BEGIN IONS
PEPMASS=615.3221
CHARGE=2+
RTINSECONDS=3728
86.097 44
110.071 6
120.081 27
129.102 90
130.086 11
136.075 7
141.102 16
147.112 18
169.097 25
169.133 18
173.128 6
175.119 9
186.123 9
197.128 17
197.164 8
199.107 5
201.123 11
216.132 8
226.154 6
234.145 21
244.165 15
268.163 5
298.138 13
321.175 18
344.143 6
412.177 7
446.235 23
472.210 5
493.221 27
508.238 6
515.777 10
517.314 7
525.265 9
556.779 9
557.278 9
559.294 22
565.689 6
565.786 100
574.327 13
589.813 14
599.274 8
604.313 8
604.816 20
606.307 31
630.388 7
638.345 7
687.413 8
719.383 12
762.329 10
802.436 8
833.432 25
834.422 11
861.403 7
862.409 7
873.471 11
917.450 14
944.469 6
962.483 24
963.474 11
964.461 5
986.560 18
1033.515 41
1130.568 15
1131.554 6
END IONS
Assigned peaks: y1 (147.112); y2 (234.145); y3 (321.175); y5 (493.221); y6 (606.307); y7 (719.383); y8 (833.432); y9 (962.483); y10 (1033.515); y11 (1130.568); y11 2+ (565.786); b2 (197.128); b3 (268.163); y1-H2O (129.102); y1-NH3 (130.086); y2-H2O (216.132); y9-H2O (944.469); y11-H2O 2+ (556.779); y11-NH3 2+ (557.278); a2 (169.133); internal PA-CO (141.102); internal PA (169.097); internal PAE (298.138); internal PAENL (525.265); internal PAENLL (638.345); immonium L/I (86.097)
Possible peptides: {"VPAENLLGDSSK": "99%"}
PTMs: none
Elemental formula: C52H88N14O20
Calculated monoisotopic mass: 1228.6299 Da
Precursor mass error: -0.2 ppm
Matched intensity: 61%
Bonds covered: 10 of 11
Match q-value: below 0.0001
Protein: Acyl-CoA dehydrogenase, short-chain specific (BATR1942_07185, A0ABM5LX68)
Organism: Bacillus atrophaeus
Measured neutral mass: 1228.630 Da

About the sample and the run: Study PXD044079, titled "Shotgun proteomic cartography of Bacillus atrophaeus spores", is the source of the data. The biological material was derived from Bacillus atrophaeus ATCC 9372. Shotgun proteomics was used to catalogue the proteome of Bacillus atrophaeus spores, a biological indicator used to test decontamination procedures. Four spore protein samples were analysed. Experimental condition: strain: ATCC 9372; material: spores; extract: SDS-PAGE single band, trypsin digest. For digestion, trypsin was used. For these measurements the instrument was Q Exactive HF.